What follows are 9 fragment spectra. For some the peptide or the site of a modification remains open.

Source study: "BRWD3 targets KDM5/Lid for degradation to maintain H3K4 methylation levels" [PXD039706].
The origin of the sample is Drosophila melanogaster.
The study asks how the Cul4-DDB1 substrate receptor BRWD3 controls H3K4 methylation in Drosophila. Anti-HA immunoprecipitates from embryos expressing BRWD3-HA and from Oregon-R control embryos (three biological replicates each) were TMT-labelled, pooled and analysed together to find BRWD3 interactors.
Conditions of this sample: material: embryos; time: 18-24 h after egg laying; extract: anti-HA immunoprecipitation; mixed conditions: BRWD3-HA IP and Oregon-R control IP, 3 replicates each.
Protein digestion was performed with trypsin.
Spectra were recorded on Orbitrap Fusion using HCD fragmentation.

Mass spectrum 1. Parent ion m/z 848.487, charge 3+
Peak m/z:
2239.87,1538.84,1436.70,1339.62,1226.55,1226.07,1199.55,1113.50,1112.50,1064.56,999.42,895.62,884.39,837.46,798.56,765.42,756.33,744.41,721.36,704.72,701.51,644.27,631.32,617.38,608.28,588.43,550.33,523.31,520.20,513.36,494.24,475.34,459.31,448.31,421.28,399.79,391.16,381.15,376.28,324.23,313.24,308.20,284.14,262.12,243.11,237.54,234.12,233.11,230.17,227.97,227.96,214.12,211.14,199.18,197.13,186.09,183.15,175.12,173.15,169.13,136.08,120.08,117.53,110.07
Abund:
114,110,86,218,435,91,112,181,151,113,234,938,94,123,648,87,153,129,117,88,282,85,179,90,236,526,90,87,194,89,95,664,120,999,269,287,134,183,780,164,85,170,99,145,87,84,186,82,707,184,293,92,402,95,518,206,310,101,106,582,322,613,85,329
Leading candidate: NFEEVHQDLNIPVLPPLLVK[TMT6plex] (secure, 99%)
Peaks accounted for: y1 at 376.28, y2 at 475.34, y3 at 588.43, y4 at 701.51, y5 at 798.56, y5^2 at 399.79, y6 at 895.62, y6^2 at 448.31, b2 at 262.12, b3 at 391.16, b4 at 520.20, b6 at 756.33, b7 at 884.39, b8 at 999.42, b9 at 1112.50, b10 at 1226.55, b11 at 1339.62, a2 at 234.12, int PV-CO at 169.13, int IP-CO at 183.15, int PV at 197.13, int IP at 211.14, int LPP at 308.20, int PLL at 324.23, int HQD at 381.15, int LPPL at 421.28, int EVHQ at 494.24, H immonium at 110.07, F immonium at 120.08, tag ion at 230.17, b9 iso1 at 1113.50

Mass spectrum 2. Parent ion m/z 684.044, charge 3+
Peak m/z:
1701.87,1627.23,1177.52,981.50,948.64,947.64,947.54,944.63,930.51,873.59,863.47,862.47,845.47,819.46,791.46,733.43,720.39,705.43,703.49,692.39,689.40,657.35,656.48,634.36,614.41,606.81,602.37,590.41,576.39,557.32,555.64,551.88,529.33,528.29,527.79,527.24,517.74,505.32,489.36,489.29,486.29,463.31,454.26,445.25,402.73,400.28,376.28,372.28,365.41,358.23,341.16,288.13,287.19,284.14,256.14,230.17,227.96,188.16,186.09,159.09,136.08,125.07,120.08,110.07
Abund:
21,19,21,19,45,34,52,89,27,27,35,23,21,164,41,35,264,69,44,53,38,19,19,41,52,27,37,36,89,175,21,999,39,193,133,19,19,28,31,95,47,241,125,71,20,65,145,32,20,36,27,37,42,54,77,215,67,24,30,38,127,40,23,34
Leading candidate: [TMT6plex]-QQAYVPWGGQEISK[TMT6plex] selected as M+1 (secure, 99%)
Peaks accounted for: y1 at 376.28, y2 at 463.31, y3 at 576.39, y4 at 705.43, y7 at 947.54, b1 at 358.23, b2 at 486.29, b3 at 557.32, b4 at 720.39, b5 at 819.46, y7-NH3 at 930.51, a3 at 529.33, a4 at 692.39, a5 at 791.46, int PWG at 341.16, Y immonium at 136.08, W immonium at 159.09, tag ion at 230.17

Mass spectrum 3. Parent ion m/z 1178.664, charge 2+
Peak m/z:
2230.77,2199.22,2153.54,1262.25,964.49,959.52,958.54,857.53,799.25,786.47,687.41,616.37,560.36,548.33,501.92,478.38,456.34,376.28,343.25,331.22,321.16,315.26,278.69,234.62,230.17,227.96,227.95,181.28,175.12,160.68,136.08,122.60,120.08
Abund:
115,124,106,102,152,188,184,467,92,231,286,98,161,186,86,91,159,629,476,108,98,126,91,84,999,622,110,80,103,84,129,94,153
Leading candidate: [TMT6plex]-LIC[Carbamidomethyl]AVGNVVNNDPIVGDK[TMT6plex] selected as M+1 (favoured, 80%) / [TMT6plex]-LIC[Carbamidomethyl]AVGN[Deamidated]VVNNDPIVGDK[TMT6plex] (outside chance, 10%)
Either deamidation, or the instrument picked a heavier isotope.
Peaks accounted for (top candidate): y1 at 376.28, y3 at 548.33, y6 at 857.53, b1 at 343.25, b2 at 456.34, b3 at 616.37, b4 at 687.41, b5 at 786.47, a1 at 315.26, tag ion at 230.17

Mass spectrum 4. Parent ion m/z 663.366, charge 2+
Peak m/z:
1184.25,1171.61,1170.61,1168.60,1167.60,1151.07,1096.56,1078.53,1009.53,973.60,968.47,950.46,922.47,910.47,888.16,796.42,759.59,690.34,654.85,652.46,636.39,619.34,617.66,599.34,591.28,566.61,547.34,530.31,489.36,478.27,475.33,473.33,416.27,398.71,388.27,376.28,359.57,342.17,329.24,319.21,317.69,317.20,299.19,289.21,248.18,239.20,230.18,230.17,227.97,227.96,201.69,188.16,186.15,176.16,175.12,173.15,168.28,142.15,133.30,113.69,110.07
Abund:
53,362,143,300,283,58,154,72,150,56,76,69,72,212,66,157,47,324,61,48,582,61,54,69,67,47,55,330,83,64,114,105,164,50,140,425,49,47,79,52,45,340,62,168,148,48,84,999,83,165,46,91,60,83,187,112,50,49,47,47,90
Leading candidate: [TMT6plex]-SVNC[Carbamidomethyl]PYK[TMT6plex] (probable, 95%)
Peaks accounted for: y1 at 376.28, y3 at 636.39, y4 at 796.42, y4^2 at 398.71, y5 at 910.47, y6 at 1009.53, b1 at 317.20, b2 at 416.27, b3 at 530.31, b4 at 690.34, b6 at 950.46, a1 at 289.21, a2 at 388.27, prec-NH3^2 at 654.85, tag ion at 230.17

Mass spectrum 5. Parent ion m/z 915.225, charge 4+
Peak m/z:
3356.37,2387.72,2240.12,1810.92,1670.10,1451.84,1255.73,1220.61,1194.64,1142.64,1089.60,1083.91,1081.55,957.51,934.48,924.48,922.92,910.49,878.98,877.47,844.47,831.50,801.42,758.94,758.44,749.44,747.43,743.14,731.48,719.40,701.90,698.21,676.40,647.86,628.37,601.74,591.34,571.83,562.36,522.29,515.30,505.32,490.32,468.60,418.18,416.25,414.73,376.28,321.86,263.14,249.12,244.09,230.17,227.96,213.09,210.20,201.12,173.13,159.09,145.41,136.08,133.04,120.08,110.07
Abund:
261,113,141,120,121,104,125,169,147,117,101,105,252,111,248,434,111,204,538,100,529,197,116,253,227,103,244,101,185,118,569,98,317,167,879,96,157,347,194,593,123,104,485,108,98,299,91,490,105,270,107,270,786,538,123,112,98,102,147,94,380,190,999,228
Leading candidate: [TMT6plex]-EK[TMT6plex]DPDVIFLGDC[Carbamidomethyl]IFETVQDTEAWNK[TMT6plex] selected as M+1 (secure, 99%)
Peaks accounted for: y1 at 376.28, y2 at 490.32, y3 at 676.40, y4 at 747.43, y8 at 1220.61, b3 at 831.50, b3^2 at 416.25, b5^2 at 522.29, b6 at 1142.64, b6^2 at 571.83, b7 at 1255.73, b7^2 at 628.37, b8^2 at 701.90, b9^2 at 758.44, b11^2 at 844.47, b12^2 at 924.48, b9-H2O^2 at 749.44, int TV-CO at 173.13, int TV at 201.12, int DP at 213.09, int QD at 244.09, F immonium at 120.08, C(cam) immonium at 133.04, W immonium at 159.09, tag ion at 230.17, b9^2 iso1 at 758.94

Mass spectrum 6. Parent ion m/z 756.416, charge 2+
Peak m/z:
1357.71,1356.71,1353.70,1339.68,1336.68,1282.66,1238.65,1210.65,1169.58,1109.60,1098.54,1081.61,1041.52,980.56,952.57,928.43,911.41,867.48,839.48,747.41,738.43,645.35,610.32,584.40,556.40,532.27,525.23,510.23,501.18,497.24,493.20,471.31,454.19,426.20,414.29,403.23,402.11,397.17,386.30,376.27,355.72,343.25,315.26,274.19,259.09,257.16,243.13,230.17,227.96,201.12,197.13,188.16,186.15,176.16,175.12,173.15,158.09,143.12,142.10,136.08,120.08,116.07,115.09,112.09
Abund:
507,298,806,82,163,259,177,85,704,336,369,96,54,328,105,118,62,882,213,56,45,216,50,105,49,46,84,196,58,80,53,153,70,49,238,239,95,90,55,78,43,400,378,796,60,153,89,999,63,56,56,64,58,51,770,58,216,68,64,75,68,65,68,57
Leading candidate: [TMT6plex]-LAGLN[Ammonia-loss]GELEEVR (favoured, 75%) / something unlisted (outside chance, 25%)
Peaks accounted for: y1 at 175.12, y2 at 274.19, y3 at 403.23, y4 at 532.27, y5 at 645.35, y8 at 928.43, y9 at 1041.52, y10 at 1098.54, y11 at 1169.58, b1 at 343.25, b2 at 414.29, b3 at 471.31, b4 at 584.40, b6 at 738.43, b7 at 867.48, b8 at 980.56, b9 at 1109.60, b10 at 1238.65, y1-NH3 at 158.09, y2-NH3 at 257.16, y8-NH3 at 911.41, a1 at 315.26, a2 at 386.30, a4 at 556.40, a7 at 839.48, a8 at 952.57, a9 at 1081.61, a10 at 1210.65, prec-H2O^2 at 747.41, int EL at 243.13, int EE at 259.09, int LN[Ammonia-loss]GE at 397.17, R-NH3 immonium at 112.09, tag ion at 230.17

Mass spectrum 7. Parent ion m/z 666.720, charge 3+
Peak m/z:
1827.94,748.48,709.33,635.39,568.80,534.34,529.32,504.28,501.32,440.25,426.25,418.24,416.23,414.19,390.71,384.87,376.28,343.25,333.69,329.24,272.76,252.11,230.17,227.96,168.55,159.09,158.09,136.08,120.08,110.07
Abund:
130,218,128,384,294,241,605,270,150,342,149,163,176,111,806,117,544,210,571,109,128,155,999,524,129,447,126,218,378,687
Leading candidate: [TMT6plex]-DAIHNVQELITSAK[TMT6plex] selected as M+1 (secure, 99%)
Peaks accounted for: y1 at 376.28, y3 at 534.34, y4 at 635.39, y5 at 748.48, b2 at 416.23, b3 at 529.32, b4^2 at 333.69, b5^2 at 390.71, b6^2 at 440.25, b7^2 at 504.28, b8^2 at 568.80, a3 at 501.32, int HN at 252.11, H immonium at 110.07, tag ion at 230.17

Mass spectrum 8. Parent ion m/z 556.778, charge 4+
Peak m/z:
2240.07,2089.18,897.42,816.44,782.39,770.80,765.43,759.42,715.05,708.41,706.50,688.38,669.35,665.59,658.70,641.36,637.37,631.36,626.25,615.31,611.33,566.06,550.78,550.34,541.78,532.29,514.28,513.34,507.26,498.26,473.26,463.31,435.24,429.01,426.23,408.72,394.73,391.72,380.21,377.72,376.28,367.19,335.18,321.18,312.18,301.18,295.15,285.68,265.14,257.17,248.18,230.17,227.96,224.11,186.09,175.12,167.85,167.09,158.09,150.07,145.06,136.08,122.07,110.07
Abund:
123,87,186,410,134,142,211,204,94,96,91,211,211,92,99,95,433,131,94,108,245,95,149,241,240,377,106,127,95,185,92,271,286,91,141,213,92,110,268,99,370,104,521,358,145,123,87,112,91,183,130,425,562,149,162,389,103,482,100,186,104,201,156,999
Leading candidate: [TMT6plex]-SQSHLSSGSQVN[Deamidated]GNGELHR (probable, 85%) / something unlisted (outside chance, 15%)
Peaks accounted for: y1 at 175.12, y2 at 312.18, y5 at 611.33, y7 at 782.39, y8 at 897.42, b3 at 532.29, b4 at 669.35, b4^2 at 335.18, b5^2 at 391.72, b6^2 at 435.24, b8^2 at 507.26, b9^2 at 550.78, y1-NH3 at 158.09, y2-NH3 at 295.15, b3-H2O at 514.28, b6-H2O^2 at 426.23, b8-H2O^2 at 498.26, b9-H2O^2 at 541.78, a4 at 641.36, H immonium at 110.07, tag ion at 230.17

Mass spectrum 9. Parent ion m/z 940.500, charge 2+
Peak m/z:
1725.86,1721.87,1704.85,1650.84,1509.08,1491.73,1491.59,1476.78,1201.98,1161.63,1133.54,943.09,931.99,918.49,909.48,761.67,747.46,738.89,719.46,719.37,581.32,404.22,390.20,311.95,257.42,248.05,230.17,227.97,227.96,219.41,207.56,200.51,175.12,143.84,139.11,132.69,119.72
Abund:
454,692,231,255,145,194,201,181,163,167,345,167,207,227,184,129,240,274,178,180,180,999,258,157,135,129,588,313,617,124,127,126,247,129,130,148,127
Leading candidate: [TMT6plex]-C[Carbamidomethyl]K[TMT6plex]PTSELSDTQR (favoured, 65%) / something unlisted (outside chance, 35%)
Peaks accounted for: y1 at 175.12, y3 at 404.22, y6 at 719.37, y10 at 1133.54, b1 at 390.20, b2 at 747.46, b6 at 1161.63, b6^2 at 581.32, b9 at 1476.78, b9^2 at 738.89, a2 at 719.46, prec-NH3^2 at 931.99, tag ion at 230.17